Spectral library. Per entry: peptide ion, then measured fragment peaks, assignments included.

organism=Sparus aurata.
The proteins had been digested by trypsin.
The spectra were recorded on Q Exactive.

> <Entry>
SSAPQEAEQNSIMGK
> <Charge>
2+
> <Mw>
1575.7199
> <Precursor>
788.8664
#mass	Height	label
110.50	61
114.05	95
115.09	170
129.10	302	y1-H2O
130.09	86	y1-NH3
141.10	54	internal AP-CO
144.33	85
144.33	51
147.11	224	y1
157.06	151	b2-H2O
169.10	61	internal AP
175.12	94
185.09	107
186.12	130	y2-H2O
187.11	56	y2-NH3
196.45	80
198.12	118	internal PQ-CO
204.09	51
204.13	391	y2
226.12	563	internal PQ
228.10	534	b3-H2O
248.16	433
268.13	149
282.89	88
286.14	121
299.17	296
315.20	98
327.16	937
335.17	349	y3
345.18	54
355.16	207	internal PQE
363.18	201
381.21	61
426.20	150	internal APQE
426.23	182
442.01	99
444.24	55
448.26	78	y4
462.25	149
535.29	91	y5
541.26	77
545.08	53
555.24	54	internal PQEAE
603.38	58
608.78	107	y11-H2O++
649.33	85	y6
657.80	164	y12-NH3++
666.31	999	y12++
683.30	52	internal PQEAEQ
701.83	140	y13++
770.40	97
777.39	112	y7
785.81	108
845.36	57
906.43	186	y8
977.47	292	y9
1088.50	86	y10-H2O
1092.46	56
1106.51	355	y10
1176.60	132
1217.54	78	y11-NH3
1234.57	91	y11
1331.62	218	y12
1570.86	60
P(correct): 0.99

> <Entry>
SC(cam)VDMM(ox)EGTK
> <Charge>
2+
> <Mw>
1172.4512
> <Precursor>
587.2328
#mass	Height	label
84.04	142	immonium E-H2O
84.08	200	immonium K-NH3
86.10	281
92.61	62
101.07	124
102.05	90	immonium E
105.07	999
110.07	87
120.08	48
129.07	55
129.10	300	y1-H2O
130.09	103	y1-NH3
131.08	141
144.33	47
147.08	97
147.11	130	y1
154.05	94
155.08	45
169.13	169
175.07	43
175.12	84
185.09	63
185.16	136
197.13	70
212.10	93
213.03	244
213.09	59
213.16	72
220.07	207	a2
230.11	83
232.11	143
235.07	80
240.10	67
244.13	367
248.07	683	b2
256.13	264
305.18	139	y3
327.20	41
341.14	77
341.18	630
341.21	148
434.22	87	y4
442.01	43
469.20	52
486.23	42
517.26	48	y5-CH4SO
543.71	51	y9++
556.75	42
577.28	63
581.25	76	y5
594.33	44
597.26	53
648.30	87	y6-CH4SO
712.30	162	y6
742.35	65
746.37	121
751.36	50
763.32	279	y7-CH4SO
817.41	170
827.32	382	y7
843.39	48
862.39	265	y8-CH4SO
926.39	280	y8
961.42	46
P(correct): 0.95
Runners-up: SC(cam)VDM(ox)MEGTK - 0.05